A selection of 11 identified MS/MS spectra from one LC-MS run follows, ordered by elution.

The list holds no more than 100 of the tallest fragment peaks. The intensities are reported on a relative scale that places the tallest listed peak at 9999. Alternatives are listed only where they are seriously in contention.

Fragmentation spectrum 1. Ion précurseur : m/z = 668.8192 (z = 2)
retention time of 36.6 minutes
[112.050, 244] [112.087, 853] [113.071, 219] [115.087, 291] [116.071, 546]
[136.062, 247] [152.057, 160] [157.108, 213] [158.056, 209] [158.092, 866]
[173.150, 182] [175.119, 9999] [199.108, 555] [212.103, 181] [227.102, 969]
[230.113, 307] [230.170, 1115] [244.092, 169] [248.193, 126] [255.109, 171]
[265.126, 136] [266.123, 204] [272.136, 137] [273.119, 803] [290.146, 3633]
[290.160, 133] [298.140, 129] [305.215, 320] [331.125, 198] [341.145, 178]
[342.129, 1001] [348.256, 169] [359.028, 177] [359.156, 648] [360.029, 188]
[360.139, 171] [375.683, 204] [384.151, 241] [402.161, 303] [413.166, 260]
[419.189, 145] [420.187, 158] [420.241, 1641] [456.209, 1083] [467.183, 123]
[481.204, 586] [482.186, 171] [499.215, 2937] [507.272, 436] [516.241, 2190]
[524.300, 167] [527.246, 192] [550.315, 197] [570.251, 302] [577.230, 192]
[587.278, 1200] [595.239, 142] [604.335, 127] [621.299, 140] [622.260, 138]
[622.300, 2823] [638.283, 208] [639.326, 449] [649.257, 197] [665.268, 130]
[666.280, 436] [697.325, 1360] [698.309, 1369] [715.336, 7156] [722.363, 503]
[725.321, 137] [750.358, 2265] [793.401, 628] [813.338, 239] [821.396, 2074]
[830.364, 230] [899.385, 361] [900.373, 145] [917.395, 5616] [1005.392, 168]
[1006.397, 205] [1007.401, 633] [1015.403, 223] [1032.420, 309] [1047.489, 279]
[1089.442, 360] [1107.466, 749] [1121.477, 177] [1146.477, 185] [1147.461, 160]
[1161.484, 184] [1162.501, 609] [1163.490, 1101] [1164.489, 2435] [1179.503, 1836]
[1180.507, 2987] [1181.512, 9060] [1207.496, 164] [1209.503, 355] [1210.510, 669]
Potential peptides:
* (+304.21)-DSDQAPEDR (confidence 0.99)
Mods: a TMTpro tag on the N-terminus | Mass error: +0.8 ppm | Precursor neutral mass: 1335.624 Da
Annotation:
- y_1, 175.119
- y_2, 290.146
- y_3, 419.189
- y_4, 516.241
- y_5, 587.278
- y_6, 715.336
- y_7, 830.364
- y_8, 917.395
- b_1, 420.241
- b_2, 507.272
- b_3, 622.300
- b_4, 750.358
- b_5, 821.396
- b_7, 1047.489
- y_1-H2O, 157.108
- y_1-NH3, 158.092
- y_2-H2O, 272.136
- y_2-NH3, 273.119
- y_3-NH3, 402.161
- y_4-NH3, 499.215
- y_5-NH3, 570.251
- y_6-H2O, 697.325
- y_6-NH3, 698.309
- y_7-NH3, 813.338
- y_8-H2O, 899.385
- y_8-NH3, 900.373
- a_4, 722.363
- a_5, 793.401
- internal PE-CO, 199.108
- internal PE, 227.102
- internal DQ, 244.092
- internal APE, 298.140
- internal SDQ, 331.125
- internal PED, 342.129
- internal APED, 413.166
- immonium R-NH3, 112.087
- cleaved tag, 305.215

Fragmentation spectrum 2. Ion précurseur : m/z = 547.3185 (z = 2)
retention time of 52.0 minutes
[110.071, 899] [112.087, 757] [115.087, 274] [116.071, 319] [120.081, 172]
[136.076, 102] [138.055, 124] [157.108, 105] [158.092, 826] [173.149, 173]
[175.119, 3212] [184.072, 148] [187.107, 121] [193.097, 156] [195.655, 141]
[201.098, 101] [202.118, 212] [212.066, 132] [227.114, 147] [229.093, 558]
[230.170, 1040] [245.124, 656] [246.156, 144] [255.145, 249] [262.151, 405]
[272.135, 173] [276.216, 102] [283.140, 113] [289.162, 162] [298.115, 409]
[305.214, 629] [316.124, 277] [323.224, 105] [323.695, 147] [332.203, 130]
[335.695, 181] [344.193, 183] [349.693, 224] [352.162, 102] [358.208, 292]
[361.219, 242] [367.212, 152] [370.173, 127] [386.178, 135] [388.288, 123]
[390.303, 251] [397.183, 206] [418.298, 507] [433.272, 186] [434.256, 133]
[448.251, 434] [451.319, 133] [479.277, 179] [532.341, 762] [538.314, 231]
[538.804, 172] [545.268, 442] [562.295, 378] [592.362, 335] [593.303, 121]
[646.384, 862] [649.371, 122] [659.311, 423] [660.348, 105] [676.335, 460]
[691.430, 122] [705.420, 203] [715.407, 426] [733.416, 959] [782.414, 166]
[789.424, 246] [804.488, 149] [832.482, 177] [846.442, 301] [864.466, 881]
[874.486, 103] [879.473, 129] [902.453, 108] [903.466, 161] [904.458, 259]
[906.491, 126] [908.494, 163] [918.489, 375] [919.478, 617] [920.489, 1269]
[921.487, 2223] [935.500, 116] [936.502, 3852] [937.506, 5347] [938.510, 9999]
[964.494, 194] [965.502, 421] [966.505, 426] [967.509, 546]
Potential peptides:
* (+304.21)-LNNSVSR (confidence 0.99)
Mods: a TMTpro tag on the N-terminus | Mass error: +1.1 ppm | Precursor neutral mass: 1092.622 Da
Annotation:
- y_1, 175.119
- y_2, 262.151
- y_3, 361.219
- y_4, 448.251
- y_5, 562.295
- y_6, 676.335
- b_1, 418.298
- b_2, 532.341
- b_3, 646.384
- b_4, 733.416
- b_5, 832.482
- y_1-H2O, 157.108
- y_1-NH3, 158.092
- y_2-NH3, 245.124
- y_3-NH3, 344.193
- y_5-NH3, 545.268
- y_6-NH3, 659.311
- b_4-H2O, 715.407
- a_1, 390.303
- a_4, 705.420
- a_5, 804.488
- prec-H2O++, 538.314
- prec-NH3++, 538.804
- internal NNS-H2O, 298.115
- internal NNS, 316.124
- immonium R-NH3, 112.087
- cleaved tag, 305.214

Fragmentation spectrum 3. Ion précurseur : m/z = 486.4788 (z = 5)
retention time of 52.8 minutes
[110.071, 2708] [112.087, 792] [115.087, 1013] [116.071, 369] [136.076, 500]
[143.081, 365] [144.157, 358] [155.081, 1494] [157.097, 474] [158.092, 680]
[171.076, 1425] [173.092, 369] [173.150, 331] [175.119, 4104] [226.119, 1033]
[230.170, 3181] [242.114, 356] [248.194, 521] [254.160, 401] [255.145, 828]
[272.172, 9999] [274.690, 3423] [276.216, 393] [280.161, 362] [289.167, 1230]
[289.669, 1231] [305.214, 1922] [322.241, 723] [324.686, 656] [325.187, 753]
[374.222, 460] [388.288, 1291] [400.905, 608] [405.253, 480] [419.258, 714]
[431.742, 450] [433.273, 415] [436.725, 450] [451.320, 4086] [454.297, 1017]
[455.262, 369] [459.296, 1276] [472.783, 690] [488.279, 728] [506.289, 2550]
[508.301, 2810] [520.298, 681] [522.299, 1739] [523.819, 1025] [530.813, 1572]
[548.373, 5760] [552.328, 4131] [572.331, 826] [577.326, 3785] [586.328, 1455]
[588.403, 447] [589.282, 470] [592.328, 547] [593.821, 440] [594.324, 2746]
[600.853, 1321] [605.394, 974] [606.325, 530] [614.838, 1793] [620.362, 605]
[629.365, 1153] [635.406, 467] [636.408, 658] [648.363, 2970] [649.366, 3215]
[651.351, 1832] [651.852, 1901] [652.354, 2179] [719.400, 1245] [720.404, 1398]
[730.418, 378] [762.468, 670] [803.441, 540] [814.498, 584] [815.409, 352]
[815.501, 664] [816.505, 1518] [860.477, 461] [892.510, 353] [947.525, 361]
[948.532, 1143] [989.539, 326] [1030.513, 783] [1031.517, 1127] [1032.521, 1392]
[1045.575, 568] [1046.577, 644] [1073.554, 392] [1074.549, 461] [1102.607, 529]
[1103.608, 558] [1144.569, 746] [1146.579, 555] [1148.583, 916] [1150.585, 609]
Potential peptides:
* (+304.21)-QGTRPQAQGPGEGVRPGK(+304.21) (confidence 0.98)
Mods: a TMTpro tag on the N-terminus and a TMTpro tag on K18 | Mass error: -0.6 ppm | Precursor neutral mass: 2427.358 Da
Annotation:
- y_1, 451.320
- y_3, 605.394
- y_6++, 459.296
- y_7++, 523.819
- y_8++, 552.328
- y_9++, 600.853
- y_9+++, 400.905
- y_10++, 629.365
- b_1, 433.273
- b_4++, 374.222
- b_7++, 522.299
- b_8++, 586.328
- b_9++, 614.838
- b_17++, 989.539
- y_10-H2O++, 620.362
- y_12-NH3++, 720.404
- b_4-NH3, 730.418
- b_8-H2O++, 577.326
- b_9-NH3++, 606.325
- immonium R-NH3, 112.087
- cleaved tag, 305.214

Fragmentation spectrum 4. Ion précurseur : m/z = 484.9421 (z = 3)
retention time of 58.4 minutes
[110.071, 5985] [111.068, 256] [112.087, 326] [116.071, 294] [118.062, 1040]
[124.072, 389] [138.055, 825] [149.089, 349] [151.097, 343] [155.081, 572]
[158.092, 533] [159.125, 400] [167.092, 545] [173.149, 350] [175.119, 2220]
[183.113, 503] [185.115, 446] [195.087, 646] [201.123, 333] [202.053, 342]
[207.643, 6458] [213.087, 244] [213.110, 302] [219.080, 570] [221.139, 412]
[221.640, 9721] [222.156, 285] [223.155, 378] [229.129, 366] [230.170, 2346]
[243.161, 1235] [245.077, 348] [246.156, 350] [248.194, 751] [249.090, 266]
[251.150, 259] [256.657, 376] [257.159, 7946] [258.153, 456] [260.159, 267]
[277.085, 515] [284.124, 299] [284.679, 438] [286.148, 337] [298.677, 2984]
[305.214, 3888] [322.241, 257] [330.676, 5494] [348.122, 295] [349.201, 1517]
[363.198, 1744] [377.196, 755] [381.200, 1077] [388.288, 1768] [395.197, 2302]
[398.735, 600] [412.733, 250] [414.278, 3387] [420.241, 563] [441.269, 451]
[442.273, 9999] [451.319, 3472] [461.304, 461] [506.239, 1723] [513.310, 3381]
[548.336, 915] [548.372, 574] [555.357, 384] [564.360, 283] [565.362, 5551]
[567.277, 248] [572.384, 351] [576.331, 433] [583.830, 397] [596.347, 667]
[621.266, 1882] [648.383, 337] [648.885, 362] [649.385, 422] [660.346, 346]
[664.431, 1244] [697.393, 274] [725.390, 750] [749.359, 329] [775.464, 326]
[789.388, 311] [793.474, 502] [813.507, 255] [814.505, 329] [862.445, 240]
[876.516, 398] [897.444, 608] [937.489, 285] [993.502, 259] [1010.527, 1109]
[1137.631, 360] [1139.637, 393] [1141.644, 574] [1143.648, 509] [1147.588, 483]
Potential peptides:
* (+304.21)-HAM(+15.99)EVNK(+304.21) (confidence 0.99)
Mods: a TMTpro tag on the N-terminus, oxidation on M3 and a TMTpro tag on K7 | Mass error: -0.5 ppm | Precursor neutral mass: 1451.804 Da
Annotation:
- y_1, 451.319
- y_2, 565.362
- y_3, 664.431
- y_4, 793.474
- b_1, 442.273
- b_1++, 221.640
- b_2, 513.310
- b_2++, 257.159
- b_3, 660.346
- b_3++, 330.676
- b_4, 789.388
- b_4++, 395.197
- y_2-NH3, 548.336
- y_4-H2O, 775.464
- y_5-CH4SO, 876.516
- b_3-CH4SO, 596.347
- b_4-CH4SO, 725.390
- a_1, 414.278
- internal AM(+15.99), 219.080
- internal M(+15.99)E-CO, 249.090
- internal M(+15.99)E, 277.085
- internal AM(+15.99)E, 348.122
- immonium H, 110.071
- cleaved tag, 305.214

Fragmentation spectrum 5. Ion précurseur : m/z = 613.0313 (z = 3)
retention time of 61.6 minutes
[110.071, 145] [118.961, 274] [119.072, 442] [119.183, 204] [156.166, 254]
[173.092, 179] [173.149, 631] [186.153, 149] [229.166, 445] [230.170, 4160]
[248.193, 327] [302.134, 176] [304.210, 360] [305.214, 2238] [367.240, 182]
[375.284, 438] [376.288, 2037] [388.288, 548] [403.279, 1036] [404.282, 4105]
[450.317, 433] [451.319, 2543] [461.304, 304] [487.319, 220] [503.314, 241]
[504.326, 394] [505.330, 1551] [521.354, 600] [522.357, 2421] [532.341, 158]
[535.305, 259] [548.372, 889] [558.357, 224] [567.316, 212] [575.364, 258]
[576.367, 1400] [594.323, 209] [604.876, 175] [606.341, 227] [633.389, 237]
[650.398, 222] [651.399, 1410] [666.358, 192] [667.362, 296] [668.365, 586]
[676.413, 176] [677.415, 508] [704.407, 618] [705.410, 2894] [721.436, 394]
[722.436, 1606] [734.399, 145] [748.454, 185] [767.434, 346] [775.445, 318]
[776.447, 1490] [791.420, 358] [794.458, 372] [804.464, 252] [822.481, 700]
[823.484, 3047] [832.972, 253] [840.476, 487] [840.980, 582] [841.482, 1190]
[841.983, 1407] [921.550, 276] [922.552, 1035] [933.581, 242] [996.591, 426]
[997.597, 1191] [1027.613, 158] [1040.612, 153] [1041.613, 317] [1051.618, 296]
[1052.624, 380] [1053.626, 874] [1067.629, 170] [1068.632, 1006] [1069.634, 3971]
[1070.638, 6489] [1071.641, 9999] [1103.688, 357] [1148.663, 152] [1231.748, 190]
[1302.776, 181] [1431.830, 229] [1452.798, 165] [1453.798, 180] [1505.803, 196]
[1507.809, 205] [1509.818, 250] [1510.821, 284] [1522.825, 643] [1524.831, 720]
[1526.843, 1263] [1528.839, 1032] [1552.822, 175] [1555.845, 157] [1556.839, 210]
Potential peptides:
* (+304.21)-TEAQGITGARPK(+304.21) (confidence 0.90)
Mods: a TMTpro tag on the N-terminus and a TMTpro tag on K12 | Mass error: +0.3 ppm | Precursor neutral mass: 1836.072 Da
Annotation:
- y_1, 451.319
- y_2, 548.372
- y_6, 933.581
- y_8, 1103.688
- y_9, 1231.748
- y_10, 1302.776
- y_11, 1431.830
- b_2, 535.305
- b_3, 606.341
- b_4, 734.399
- b_5, 791.420
- cleaved tag, 305.214

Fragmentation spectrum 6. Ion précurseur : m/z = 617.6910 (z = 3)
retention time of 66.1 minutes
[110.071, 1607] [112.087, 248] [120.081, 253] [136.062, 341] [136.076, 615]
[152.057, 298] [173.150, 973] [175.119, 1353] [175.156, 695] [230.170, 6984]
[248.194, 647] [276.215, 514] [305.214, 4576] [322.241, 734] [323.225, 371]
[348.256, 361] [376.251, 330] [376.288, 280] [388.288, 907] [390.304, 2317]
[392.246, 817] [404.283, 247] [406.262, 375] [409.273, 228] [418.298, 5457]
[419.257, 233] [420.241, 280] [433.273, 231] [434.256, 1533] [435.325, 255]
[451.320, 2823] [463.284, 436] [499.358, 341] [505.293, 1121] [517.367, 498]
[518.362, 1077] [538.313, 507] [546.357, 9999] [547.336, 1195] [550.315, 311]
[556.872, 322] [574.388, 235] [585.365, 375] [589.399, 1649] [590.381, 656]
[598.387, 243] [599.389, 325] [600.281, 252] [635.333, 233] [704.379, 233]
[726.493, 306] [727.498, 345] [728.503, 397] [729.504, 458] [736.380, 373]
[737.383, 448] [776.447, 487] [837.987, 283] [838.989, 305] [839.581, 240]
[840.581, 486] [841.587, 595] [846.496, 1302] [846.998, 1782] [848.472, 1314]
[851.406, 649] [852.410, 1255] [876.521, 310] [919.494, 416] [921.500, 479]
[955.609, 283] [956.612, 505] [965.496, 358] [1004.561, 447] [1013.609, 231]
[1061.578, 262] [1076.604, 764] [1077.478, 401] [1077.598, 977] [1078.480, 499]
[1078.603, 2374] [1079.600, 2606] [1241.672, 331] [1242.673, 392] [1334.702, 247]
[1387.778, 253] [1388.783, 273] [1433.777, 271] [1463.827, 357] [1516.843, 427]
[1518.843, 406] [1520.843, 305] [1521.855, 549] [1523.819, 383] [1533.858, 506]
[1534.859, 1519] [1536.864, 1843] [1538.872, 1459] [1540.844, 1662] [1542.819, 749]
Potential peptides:
* (+304.21)-LVGSDQAPGRDK(+304.21) (confidence 0.90)
Mods: a TMTpro tag on the N-terminus and a TMTpro tag on K12 | Mass error: +0.3 ppm | Precursor neutral mass: 1850.051 Da
Annotation:
- y_1, 451.320
- y_5, 876.521
- y_7++, 538.313
- y_10, 1334.702
- y_11, 1433.777
- b_1, 418.298
- b_2, 517.367
- b_3, 574.388
- b_5, 776.447
- b_2-H2O, 499.358
- a_1, 390.304
- immonium R-NH3, 112.087
- cleaved tag, 305.214

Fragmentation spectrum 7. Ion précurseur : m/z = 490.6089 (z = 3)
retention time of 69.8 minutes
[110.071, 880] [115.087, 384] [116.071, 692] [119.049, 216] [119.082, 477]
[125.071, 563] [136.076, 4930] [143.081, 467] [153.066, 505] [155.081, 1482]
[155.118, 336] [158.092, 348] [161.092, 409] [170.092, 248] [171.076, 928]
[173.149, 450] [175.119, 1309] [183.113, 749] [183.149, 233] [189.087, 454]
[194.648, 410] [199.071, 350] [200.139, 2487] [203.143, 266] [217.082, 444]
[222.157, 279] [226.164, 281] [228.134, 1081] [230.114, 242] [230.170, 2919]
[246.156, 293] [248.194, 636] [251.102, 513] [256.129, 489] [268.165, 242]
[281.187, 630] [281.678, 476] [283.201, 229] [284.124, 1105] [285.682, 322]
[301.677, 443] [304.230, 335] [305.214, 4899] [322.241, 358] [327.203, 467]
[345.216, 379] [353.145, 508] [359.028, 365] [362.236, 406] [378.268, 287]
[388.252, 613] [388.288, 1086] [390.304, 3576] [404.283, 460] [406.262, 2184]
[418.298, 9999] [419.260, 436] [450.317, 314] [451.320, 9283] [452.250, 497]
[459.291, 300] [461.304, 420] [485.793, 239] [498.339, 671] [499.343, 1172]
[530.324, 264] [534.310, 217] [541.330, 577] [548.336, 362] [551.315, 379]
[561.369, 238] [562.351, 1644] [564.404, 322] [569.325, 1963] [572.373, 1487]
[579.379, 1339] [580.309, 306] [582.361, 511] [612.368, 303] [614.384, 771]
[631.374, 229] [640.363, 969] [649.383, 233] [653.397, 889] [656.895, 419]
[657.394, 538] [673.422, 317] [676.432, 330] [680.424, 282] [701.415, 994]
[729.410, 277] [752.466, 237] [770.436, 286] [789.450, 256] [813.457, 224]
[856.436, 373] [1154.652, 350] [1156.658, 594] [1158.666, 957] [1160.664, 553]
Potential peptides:
* (+304.21)-TYATDYK(+304.21) (confidence 0.95)
Mods: a TMTpro tag on the N-terminus and a TMTpro tag on K7 | Mass error: -0.7 ppm | Precursor neutral mass: 1468.805 Da
Annotation:
- y_1, 451.320
- y_1++, 226.164
- y_2, 614.384
- y_3, 729.410
- b_1, 406.262
- b_2, 569.325
- b_3, 640.363
- b_5, 856.436
- b_2-H2O, 551.315
- a_1, 378.268
- a_2, 541.330
- a_3, 612.368
- immonium Y, 136.076
- cleaved tag, 305.214

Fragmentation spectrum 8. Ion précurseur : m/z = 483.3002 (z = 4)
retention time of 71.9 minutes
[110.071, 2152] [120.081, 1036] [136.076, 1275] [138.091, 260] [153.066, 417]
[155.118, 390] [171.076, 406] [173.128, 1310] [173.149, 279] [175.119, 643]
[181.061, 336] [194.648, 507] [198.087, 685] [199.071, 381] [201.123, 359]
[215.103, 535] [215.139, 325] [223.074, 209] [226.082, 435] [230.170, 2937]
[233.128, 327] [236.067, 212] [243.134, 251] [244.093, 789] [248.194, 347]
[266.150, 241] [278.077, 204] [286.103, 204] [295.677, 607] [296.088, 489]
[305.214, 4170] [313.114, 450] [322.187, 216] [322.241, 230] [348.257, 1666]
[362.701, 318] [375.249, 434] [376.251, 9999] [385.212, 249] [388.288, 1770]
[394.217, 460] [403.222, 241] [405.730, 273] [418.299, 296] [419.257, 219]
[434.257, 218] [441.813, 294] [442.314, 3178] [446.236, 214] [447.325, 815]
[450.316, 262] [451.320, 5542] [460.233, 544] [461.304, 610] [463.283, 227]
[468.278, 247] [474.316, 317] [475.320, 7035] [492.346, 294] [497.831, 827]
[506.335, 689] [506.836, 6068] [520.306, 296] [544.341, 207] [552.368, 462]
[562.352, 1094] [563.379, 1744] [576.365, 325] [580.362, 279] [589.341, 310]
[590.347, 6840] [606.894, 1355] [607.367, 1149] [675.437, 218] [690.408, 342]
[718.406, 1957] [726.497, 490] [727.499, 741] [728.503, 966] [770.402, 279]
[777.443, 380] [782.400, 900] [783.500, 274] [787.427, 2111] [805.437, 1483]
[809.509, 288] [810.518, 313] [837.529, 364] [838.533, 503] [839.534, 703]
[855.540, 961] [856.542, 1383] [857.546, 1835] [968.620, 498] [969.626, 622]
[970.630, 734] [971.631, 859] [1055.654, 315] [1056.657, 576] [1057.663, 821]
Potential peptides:
* (+304.21)-AVDQSIEK(+304.21)K(+304.21) (confidence 0.99)
Mods: a TMTpro tag on the N-terminus, a TMTpro tag on K8 and a TMTpro tag on K9 | Mass error: +0.0 ppm | Precursor neutral mass: 1929.172 Da
Annotation:
- y_1, 451.320
- y_2++, 442.314
- y_3++, 506.836
- y_4++, 563.379
- y_5++, 606.894
- b_1, 376.251
- b_2, 475.320
- b_3, 590.347
- b_4, 718.406
- b_5, 805.437
- y_3-H2O++, 497.831
- b_5-H2O, 787.427
- a_1, 348.257
- a_2, 447.325
- a_3, 562.352
- a_4, 690.408
- a_5, 777.443
- internal SI-CO, 173.128
- internal SI, 201.123
- internal VD, 215.103
- internal IE-CO, 215.139
- internal IE, 243.134
- internal DQ, 244.093
- internal IEK(+304.21), 675.437
- cleaved tag, 305.214

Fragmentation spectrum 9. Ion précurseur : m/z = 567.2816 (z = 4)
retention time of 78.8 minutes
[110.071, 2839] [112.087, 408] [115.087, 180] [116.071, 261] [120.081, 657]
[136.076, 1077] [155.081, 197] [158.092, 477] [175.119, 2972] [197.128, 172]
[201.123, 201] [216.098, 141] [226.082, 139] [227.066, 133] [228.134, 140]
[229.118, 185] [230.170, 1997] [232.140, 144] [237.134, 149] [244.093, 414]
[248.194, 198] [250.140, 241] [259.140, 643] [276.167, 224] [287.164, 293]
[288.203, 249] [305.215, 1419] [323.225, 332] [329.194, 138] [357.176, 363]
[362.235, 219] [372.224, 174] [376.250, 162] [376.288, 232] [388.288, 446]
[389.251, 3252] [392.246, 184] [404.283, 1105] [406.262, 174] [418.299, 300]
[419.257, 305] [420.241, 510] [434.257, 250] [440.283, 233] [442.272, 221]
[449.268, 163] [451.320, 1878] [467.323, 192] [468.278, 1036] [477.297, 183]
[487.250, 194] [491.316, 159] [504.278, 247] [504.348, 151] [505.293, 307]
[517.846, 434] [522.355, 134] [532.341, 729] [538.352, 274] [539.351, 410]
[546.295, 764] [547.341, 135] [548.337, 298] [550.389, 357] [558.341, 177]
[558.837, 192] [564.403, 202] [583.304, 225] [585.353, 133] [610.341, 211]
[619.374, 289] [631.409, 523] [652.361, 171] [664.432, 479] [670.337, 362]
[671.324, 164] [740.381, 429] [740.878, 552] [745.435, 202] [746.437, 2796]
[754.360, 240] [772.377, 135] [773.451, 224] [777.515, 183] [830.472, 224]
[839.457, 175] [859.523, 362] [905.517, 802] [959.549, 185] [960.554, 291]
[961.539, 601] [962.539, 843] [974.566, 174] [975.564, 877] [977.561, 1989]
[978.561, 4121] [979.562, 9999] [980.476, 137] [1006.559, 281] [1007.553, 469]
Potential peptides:
* (+304.21)-SGVYQHVTGEM(+15.99)M(+15.99)GGHAIR (confidence 0.90)
Mods: a TMTpro tag on the N-terminus, oxidation on M11 and oxidation on M12 | Mass error: +0.8 ppm | Precursor neutral mass: 2265.097 Da
Annotation:
- y_1, 175.119
- y_2, 288.203
- y_6, 610.341
- b_1, 392.246
- b_2, 449.268
- b_3, 548.337
- b_5, 839.457
- y_1-NH3, 158.092
- immonium H, 110.071
- immonium R-NH3, 112.087
- immonium Y, 136.076
- cleaved tag, 305.215
Likely co-fragmented peptide: (+304.21)-GGLVDITR, 2+, precursor 567.84. Ions: y_2 276.167, y_3 389.251, b_2 419.257, y_4 504.278, b_3 532.341, b_4 631.409, b_5 746.437, y_7 773.451, b_6 859.523

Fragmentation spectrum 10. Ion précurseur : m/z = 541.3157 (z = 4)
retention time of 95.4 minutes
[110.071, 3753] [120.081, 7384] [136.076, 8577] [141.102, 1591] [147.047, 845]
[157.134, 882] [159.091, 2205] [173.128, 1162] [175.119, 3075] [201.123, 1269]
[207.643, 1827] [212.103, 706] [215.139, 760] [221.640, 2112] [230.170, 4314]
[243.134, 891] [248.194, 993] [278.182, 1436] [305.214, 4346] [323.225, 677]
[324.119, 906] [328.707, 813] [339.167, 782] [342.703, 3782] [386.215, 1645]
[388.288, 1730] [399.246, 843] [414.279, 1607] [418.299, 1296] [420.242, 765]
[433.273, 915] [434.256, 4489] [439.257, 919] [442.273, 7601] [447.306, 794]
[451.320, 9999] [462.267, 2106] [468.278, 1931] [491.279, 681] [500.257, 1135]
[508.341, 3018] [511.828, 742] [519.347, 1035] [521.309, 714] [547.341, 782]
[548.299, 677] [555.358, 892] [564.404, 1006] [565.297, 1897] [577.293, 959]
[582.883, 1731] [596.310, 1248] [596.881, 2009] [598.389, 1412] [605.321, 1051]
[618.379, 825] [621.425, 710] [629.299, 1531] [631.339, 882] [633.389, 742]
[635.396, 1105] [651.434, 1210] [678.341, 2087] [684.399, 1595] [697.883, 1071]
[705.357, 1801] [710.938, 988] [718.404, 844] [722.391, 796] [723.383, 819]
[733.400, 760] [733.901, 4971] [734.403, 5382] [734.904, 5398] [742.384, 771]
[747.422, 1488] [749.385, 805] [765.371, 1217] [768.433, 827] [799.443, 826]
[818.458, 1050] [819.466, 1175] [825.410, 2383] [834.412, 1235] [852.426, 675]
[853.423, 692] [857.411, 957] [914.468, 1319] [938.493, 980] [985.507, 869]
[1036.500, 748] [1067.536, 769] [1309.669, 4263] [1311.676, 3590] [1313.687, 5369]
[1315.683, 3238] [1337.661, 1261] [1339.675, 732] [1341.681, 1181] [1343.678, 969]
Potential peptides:
* (+304.21)-K(+304.21)GVEGLIDIENPNR (confidence 0.90)
Mods: a TMTpro tag on the N-terminus and a TMTpro tag on K1 | Mass error: -0.7 ppm | Precursor neutral mass: 2161.234 Da
Annotation:
- y_1, 175.119
- y_3, 386.215
- y_4, 500.257
- y_5, 629.299
- y_6, 742.384
- y_7, 857.411
- b_3++, 447.306
- b_4++, 511.828
- b_6++, 596.881
- b_8++, 710.938
- cleaved tag, 305.214

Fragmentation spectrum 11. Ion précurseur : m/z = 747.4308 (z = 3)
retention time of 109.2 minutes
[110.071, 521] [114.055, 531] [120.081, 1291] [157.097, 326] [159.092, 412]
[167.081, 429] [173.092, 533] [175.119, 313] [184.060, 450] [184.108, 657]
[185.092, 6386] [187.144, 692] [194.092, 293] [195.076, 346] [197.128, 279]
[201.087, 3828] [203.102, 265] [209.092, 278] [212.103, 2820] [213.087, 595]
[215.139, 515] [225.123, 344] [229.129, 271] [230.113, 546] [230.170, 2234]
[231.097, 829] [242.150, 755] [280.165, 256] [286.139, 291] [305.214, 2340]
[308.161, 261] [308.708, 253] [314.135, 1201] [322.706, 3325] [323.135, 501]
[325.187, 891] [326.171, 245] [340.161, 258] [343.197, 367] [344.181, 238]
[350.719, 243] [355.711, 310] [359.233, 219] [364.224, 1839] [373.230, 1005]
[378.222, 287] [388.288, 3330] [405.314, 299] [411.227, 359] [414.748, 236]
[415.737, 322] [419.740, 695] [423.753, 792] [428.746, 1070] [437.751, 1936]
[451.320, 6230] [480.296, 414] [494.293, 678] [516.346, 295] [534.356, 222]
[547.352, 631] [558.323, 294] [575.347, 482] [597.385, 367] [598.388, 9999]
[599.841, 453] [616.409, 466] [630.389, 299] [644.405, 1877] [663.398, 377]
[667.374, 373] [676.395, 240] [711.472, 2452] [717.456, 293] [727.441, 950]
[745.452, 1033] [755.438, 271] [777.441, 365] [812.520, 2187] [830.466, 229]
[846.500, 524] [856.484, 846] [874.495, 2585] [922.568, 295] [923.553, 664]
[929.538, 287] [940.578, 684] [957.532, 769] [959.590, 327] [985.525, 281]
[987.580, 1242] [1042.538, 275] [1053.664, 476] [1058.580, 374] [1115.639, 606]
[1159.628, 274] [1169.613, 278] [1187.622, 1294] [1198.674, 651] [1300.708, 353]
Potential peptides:
* (+42.01)-AAEPNK(+304.21)TEIQTLFK(+304.21) (confidence 0.99)
Mods: acetylation on the N-terminus, a TMTpro tag on K6 and a TMTpro tag on K14 | Mass error: -0.2 ppm | Precursor neutral mass: 2239.271 Da
Annotation:
- y_1, 451.320
- y_2, 598.388
- y_3, 711.472
- y_4, 812.520
- y_5, 940.578
- y_6, 1053.664
- b_1, 114.055
- b_2, 185.092
- b_3, 314.135
- b_6, 957.532
- b_7, 1058.580
- b_8, 1187.622
- b_9, 1300.708
- y_5-H2O, 922.568
- y_5-NH3, 923.553
- b_2-H2O, 167.081
- b_8-H2O, 1169.613
- a_2, 157.097
- a_3, 286.139
- a_6, 929.538
- a_8, 1159.628
- internal IQT-H2O, 325.187
- internal TEI-H2O, 326.171
- internal IQT, 343.197
- internal TEI, 344.181
- internal PNK(+304.21), 644.405
- internal K(+304.21)TE, 663.398
- internal PNK(+304.21)T, 745.452
- internal NK(+304.21)TE, 777.441
- internal PNK(+304.21)TE, 874.495
- internal PNK(+304.21)TEI, 987.580
- immonium F, 120.081
- cleaved tag, 305.214

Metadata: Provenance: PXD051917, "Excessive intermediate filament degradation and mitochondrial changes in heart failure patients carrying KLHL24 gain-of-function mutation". The sample analysed here came from Homo sapiens. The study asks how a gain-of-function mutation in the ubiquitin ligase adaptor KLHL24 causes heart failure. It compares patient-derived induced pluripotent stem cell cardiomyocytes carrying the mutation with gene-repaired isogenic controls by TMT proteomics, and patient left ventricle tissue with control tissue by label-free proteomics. Protein cleavage by trypsin. Instrument: Orbitrap Exploris 480, HCD.